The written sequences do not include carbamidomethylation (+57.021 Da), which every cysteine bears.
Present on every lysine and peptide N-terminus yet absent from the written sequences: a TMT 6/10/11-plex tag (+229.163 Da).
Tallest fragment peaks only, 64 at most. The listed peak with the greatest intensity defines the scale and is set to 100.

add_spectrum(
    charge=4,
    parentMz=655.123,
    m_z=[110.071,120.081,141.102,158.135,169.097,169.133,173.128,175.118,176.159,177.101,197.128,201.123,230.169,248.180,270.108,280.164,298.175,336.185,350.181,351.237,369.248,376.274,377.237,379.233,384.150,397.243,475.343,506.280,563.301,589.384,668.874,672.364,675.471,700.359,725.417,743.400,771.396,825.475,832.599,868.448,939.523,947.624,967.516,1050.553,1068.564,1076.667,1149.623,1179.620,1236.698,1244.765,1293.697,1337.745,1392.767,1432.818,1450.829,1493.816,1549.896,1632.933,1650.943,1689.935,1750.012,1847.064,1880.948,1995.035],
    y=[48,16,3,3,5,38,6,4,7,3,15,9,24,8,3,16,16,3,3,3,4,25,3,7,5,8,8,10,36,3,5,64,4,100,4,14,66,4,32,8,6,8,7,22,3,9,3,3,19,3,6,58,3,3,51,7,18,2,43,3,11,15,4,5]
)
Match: FEGHAPVTVITCEDKVK (0.99)
Mods: only the fixed ones | Monoisotopic mass: 2616.4554 Da | Explained intensity: 89% | Backbone bonds with an ion: 16 of 16 | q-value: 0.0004 | Protein match: Septin-type G domain-containing protein (NEMVEDRAFT_v1g240575, A7RTI7) | Protein's organism: Nematostella vectensis | Residues whose order the peaks leave open: none
Marked peaks: b4 at 700.359, b5 at 771.396, a4 at 672.364, y7 at 1337.745, y8 at 1450.829, immonium H at 110.071, y10 at 1650.943, PV-CO internal at 169.133, b3 at 563.301, y3 at 832.599, y1 at 376.274, cleaved tag at 230.169, b8-H2O at 1050.553, y6 at 1236.698, y9 at 1549.896, immonium F at 120.081, PVT-H2O internal at 280.164, PVT internal at 298.175, y12 at 1847.064, PV internal at 197.128, a5 at 743.400, y11 at 1750.012, b2 at 506.280, y5 at 1076.667, VT internal at 201.123, PVTV internal at 397.243, y4 at 947.624, y2 at 475.343, b6 at 868.448, b7 at 967.516, VT-CO internal at 173.128, a7 at 939.523, AP internal at 169.097, b8 at 1068.564, b1 at 377.237, y8-H2O at 1432.818, b9-H2O at 1149.623, AP-CO internal at 141.102, y10-H2O at 1632.933

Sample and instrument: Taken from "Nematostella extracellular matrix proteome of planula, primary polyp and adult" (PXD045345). Derived from Nematostella vectensis. Sample conditions: material: decellularized mesoglea (extracellular matrix). The peptides result from digestion with trypsin. Analysis was carried out on Q Exactive.